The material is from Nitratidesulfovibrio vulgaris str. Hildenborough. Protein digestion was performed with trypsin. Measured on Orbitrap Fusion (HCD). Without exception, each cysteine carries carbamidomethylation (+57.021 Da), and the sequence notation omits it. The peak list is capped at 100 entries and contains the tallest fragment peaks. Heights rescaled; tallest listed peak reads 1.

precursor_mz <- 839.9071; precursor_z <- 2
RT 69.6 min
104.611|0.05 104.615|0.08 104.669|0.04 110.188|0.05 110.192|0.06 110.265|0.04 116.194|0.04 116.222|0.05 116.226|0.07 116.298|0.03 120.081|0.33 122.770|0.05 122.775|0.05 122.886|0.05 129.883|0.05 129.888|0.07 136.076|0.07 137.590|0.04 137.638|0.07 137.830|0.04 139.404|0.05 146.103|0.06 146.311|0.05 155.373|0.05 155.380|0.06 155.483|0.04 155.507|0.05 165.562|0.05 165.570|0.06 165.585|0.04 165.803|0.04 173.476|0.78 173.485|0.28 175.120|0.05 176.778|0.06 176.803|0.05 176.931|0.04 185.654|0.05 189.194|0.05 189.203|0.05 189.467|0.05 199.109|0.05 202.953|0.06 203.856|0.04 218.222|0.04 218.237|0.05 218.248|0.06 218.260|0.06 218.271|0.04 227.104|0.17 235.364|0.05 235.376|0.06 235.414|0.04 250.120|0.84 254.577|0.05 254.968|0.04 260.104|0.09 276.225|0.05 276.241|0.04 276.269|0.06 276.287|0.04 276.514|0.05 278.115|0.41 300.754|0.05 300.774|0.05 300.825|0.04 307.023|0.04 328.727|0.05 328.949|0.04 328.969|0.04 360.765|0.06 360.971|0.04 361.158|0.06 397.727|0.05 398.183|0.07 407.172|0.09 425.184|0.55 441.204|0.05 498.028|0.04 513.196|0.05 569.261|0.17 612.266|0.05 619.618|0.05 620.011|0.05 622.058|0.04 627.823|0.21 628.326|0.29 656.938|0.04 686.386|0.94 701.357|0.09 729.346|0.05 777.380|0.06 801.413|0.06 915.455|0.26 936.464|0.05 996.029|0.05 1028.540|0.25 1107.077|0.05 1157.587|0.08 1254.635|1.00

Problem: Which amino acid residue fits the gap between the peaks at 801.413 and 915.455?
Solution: Here the gap is 114.042, a match for asparagine (N) with its residue mass of 114.043.

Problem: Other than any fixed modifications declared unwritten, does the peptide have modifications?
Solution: No, there is none to report.

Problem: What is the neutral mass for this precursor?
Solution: A neutral mass of 1677.800 Da follows from (m/z − 1.00728) × 2.

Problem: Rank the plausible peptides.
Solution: NYFPEINDPELTAR, probability 99%

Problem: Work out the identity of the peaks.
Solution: y1 = 175.120, y6 = 686.386, y7 = 801.413, y8 = 915.455, y9 = 1028.540, y10 = 1157.587, y11 = 1254.635, y11^2+ = 627.823, y12^2+ = 701.357, b2 = 278.115, b3 = 425.184, b2-H2O = 260.104, b3-H2O = 407.172, a2 = 250.120, PE-CO internal = 199.109, PE internal = 227.104, PEIND internal = 569.261, imm F = 120.081, imm Y = 136.076, y11^2+ iso1 = 628.326